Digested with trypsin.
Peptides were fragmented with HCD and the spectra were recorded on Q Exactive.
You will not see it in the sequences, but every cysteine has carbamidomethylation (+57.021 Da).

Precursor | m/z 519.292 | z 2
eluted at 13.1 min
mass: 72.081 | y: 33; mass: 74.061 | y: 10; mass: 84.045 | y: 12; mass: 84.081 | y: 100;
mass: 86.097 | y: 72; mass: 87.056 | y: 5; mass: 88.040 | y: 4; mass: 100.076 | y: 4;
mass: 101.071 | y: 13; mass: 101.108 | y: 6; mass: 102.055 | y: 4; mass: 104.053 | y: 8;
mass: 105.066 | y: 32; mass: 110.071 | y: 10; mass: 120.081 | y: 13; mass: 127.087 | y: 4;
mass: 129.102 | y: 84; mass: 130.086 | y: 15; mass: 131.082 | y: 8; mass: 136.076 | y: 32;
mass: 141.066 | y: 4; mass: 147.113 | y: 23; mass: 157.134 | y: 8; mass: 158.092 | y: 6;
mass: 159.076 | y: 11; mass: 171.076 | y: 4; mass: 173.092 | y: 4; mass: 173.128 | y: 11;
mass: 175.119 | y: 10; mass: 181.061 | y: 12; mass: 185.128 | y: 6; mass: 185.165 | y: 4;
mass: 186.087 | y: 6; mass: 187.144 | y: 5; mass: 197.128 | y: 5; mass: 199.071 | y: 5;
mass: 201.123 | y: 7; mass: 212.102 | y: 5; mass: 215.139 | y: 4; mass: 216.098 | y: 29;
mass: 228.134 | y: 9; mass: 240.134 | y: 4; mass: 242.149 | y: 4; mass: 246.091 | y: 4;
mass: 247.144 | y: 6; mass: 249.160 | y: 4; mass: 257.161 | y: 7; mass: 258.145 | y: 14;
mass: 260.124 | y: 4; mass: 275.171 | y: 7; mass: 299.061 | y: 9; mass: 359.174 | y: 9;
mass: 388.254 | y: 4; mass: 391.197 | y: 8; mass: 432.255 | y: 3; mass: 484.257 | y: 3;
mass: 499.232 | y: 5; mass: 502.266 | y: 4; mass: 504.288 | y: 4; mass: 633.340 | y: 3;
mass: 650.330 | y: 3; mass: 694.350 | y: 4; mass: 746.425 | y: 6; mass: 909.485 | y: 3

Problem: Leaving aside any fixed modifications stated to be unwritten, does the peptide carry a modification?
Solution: None.

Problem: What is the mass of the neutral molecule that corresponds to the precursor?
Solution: Using (m/z − 1.00728) × 2, the mass is 1036.569 Da.

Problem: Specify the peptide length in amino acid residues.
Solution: Residues: 8.

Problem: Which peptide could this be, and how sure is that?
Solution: KYINMIQK (prob. 90%)

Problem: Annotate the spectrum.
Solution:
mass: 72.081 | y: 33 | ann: ?; mass: 74.061 | y: 10 | ann: ?; mass: 84.045 | y: 12 | ann: imm Q-NH3; mass: 84.081 | y: 100 | ann: imm K-NH3;
mass: 86.097 | y: 72 | ann: imm L/I; mass: 87.056 | y: 5 | ann: imm N; mass: 88.040 | y: 4 | ann: ?; mass: 100.076 | y: 4 | ann: ?;
mass: 101.071 | y: 13 | ann: imm Q; mass: 101.108 | y: 6 | ann: a1; mass: 102.055 | y: 4 | ann: ?; mass: 104.053 | y: 8 | ann: imm M;
mass: 105.066 | y: 32 | ann: ?; mass: 110.071 | y: 10 | ann: ?; mass: 120.081 | y: 13 | ann: ?; mass: 127.087 | y: 4 | ann: ?;
mass: 129.102 | y: 84 | ann: y1-H2O; mass: 130.086 | y: 15 | ann: y1-NH3; mass: 131.082 | y: 8 | ann: ?; mass: 136.076 | y: 32 | ann: imm Y;
mass: 141.066 | y: 4 | ann: ?; mass: 147.113 | y: 23 | ann: y1; mass: 157.134 | y: 8 | ann: ?; mass: 158.092 | y: 6 | ann: ?;
mass: 159.076 | y: 11 | ann: ?; mass: 171.076 | y: 4 | ann: ?; mass: 173.092 | y: 4 | ann: ?; mass: 173.128 | y: 11 | ann: ?;
mass: 175.119 | y: 10 | ann: ?; mass: 181.061 | y: 12 | ann: ?; mass: 185.128 | y: 6 | ann: ?; mass: 185.165 | y: 4 | ann: ?;
mass: 186.087 | y: 6 | ann: ?; mass: 187.144 | y: 5 | ann: ?; mass: 197.128 | y: 5 | ann: ?; mass: 199.071 | y: 5 | ann: ?;
mass: 201.123 | y: 7 | ann: ?; mass: 212.102 | y: 5 | ann: ?; mass: 215.139 | y: 4 | ann: ?; mass: 216.098 | y: 29 | ann: ?;
mass: 228.134 | y: 9 | ann: ?; mass: 240.134 | y: 4 | ann: ?; mass: 242.149 | y: 4 | ann: ?; mass: 246.091 | y: 4 | ann: ?;
mass: 247.144 | y: 6 | ann: ?; mass: 249.160 | y: 4 | ann: ?; mass: 257.161 | y: 7 | ann: y2-H2O; mass: 258.145 | y: 14 | ann: y2-NH3;
mass: 260.124 | y: 4 | ann: ?; mass: 275.171 | y: 7 | ann: y2; mass: 299.061 | y: 9 | ann: ?; mass: 359.174 | y: 9 | ann: internal-INM;
mass: 388.254 | y: 4 | ann: y3; mass: 391.197 | y: 8 | ann: internal-YIN; mass: 432.255 | y: 3 | ann: ?; mass: 484.257 | y: 3 | ann: ?;
mass: 499.232 | y: 5 | ann: ?; mass: 502.266 | y: 4 | ann: b4-NH3; mass: 504.288 | y: 4 | ann: ?; mass: 633.340 | y: 3 | ann: y5;
mass: 650.330 | y: 3 | ann: b5; mass: 694.350 | y: 4 | ann: ?; mass: 746.425 | y: 6 | ann: y6; mass: 909.485 | y: 3 | ann: y7

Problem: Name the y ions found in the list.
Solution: y1, y2, y3, y5, y6 and y7.